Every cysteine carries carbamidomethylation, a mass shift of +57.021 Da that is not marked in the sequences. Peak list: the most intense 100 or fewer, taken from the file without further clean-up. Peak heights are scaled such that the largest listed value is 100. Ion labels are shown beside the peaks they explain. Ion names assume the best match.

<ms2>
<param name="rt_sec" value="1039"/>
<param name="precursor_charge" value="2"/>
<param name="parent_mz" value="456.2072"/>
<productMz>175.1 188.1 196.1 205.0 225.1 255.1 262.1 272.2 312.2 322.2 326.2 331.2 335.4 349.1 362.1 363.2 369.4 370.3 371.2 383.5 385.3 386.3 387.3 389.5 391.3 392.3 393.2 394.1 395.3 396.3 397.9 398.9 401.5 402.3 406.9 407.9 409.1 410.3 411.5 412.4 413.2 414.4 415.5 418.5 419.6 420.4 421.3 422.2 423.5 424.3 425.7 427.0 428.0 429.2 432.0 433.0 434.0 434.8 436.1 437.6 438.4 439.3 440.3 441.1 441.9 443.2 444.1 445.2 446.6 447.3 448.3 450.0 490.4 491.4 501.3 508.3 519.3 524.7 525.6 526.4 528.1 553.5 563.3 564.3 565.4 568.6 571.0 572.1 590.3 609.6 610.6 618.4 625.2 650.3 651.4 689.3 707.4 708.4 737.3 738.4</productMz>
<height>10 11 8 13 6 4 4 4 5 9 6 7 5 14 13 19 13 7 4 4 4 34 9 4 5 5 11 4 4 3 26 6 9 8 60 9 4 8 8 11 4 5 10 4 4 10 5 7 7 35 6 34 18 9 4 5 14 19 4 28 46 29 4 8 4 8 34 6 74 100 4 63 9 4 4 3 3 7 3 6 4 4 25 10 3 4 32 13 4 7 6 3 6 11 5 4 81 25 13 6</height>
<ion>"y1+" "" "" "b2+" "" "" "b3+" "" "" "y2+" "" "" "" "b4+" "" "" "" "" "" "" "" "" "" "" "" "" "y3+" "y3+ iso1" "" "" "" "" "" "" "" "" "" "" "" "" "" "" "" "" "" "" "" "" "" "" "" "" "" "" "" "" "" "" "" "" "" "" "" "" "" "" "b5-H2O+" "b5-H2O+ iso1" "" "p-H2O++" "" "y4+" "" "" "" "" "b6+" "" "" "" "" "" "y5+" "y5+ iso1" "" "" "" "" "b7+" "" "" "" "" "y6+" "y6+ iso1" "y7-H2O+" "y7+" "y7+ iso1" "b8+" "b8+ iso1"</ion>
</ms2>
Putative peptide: GM(ox)GSLGAM(ox)R, 0.99
Molecular formula: C34H62N12O13S2 | Backbone bonds with an ion: 7 of 8 | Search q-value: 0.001 | Measured neutral mass: 910.400 Da | Residues whose order the peaks leave open: G1-M2

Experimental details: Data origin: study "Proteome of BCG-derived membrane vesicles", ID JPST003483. The sample was obtained from Mycobacterium tuberculosis variant bovis BCG. The protein sample was treated with trypsin for digestion. Note that the instrument was LTQ Orbitrap Velos Pro. Fragment m/z values are accurate only to about 0.5.